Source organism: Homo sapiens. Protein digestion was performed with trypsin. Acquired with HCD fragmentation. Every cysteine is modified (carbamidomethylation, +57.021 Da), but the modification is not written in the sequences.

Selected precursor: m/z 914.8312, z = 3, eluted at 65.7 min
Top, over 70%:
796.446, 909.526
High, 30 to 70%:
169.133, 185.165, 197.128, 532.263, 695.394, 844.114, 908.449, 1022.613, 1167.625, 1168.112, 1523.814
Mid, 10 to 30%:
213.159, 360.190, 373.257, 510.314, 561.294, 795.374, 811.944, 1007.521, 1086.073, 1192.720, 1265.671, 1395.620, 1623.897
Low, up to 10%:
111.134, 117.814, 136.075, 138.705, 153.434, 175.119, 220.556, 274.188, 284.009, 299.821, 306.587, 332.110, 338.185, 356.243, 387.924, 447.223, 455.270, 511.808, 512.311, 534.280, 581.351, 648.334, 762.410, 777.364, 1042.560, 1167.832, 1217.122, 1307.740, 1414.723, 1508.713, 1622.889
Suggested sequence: LVPVYSGSGFIVSEDGLIITNAHVVR
Probability: 99%
Modified residues: none | Molecular formula: C125H200N32O37 | Calculated monoisotopic mass: 2741.4752 Da | Error: -1.3 ppm | Intensity explained: 72% | Bond coverage: 17 of 25 | Source protein: Serine protease HTRA4 (HTRA4, P83105) | Position in protein: 196-221 | Taxon: Homo sapiens | Measured neutral mass: 2741.472 Da
Peak labels:
* 909.53 = y8
* 796.45 = y7
* 169.13 = internal-VP-CO
* 1022.61 = y9
* 197.13 = internal-VP
* 1523.81 = y14
* 695.39 = y6
* 185.17 = a2
* 844.11 = y24 3+
* 1086.07 = y21 2+
* 1192.72 = y11
* 1007.52 = b10
* 510.31 = y4
* 360.19 = internal-PVY
* 1265.67 = y24 2+
* 373.26 = y3
* 213.16 = b2
* 811.94 = y15 2+
* 512.31 = y9 2+ isotope
* 511.81 = y9 2+
* 581.35 = y5
* 1042.56 = y20 2+
* 762.41 = y14 2+
* 1622.89 = y15
* 175.12 = y1
* 447.22 = internal-PVYS
* 332.11 = internal-SED
* 455.27 = y8 2+
* 1307.74 = y12
* 274.19 = y2
* 136.08 = immonium Y